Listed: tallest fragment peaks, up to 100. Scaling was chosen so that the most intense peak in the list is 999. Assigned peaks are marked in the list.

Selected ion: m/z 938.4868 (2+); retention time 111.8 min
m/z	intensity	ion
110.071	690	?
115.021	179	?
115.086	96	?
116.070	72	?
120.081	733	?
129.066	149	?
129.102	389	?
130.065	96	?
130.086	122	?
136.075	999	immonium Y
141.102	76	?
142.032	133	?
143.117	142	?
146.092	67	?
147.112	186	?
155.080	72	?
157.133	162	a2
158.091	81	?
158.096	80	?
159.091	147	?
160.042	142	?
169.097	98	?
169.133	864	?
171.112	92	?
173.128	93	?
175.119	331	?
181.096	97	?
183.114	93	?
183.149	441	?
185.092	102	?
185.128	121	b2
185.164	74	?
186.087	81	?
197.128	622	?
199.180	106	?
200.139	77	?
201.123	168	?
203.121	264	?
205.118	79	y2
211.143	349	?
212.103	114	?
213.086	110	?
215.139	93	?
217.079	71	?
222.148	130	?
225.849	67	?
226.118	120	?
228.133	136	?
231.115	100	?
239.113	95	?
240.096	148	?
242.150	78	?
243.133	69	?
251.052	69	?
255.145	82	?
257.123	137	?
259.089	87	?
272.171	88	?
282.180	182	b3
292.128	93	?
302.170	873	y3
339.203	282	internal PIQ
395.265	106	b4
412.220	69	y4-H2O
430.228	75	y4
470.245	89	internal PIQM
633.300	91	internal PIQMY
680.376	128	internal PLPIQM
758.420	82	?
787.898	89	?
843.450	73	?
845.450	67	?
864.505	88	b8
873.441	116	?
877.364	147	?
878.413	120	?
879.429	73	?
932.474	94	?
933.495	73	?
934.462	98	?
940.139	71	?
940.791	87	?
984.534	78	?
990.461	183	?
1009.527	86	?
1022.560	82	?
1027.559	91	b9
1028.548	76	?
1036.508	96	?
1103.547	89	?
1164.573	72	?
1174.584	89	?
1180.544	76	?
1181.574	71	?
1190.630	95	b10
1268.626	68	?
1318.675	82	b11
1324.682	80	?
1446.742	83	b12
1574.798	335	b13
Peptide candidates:
#1 AIPLPIQMYYQQQPVS [confident]
Modified residues: none | Monoisotopic mass: 1874.9601 Da | Error: -0.5 ppm | Backbone bonds with an ion: 10 of 15 | Protein match: AT-rich interactive domain-containing protein 2 (ARID2, Q68CP9) | Protein's organism: Homo sapiens | Neutral mass: 1874.959 Da | Order not fixed by the main ion series: A1-I2, P5-M8, V15-S16

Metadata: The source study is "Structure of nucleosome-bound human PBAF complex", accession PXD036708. Biological source: Homo sapiens. The sample: strain: Expi293F; material: purified recombinant PBAF complex bound to acetylated nucleosome; treatment: DSS cross-linking with ADP-BeF3. The proteins were cleaved with trypsin. Fragment spectra were generated by HCD and measured on Q Exactive.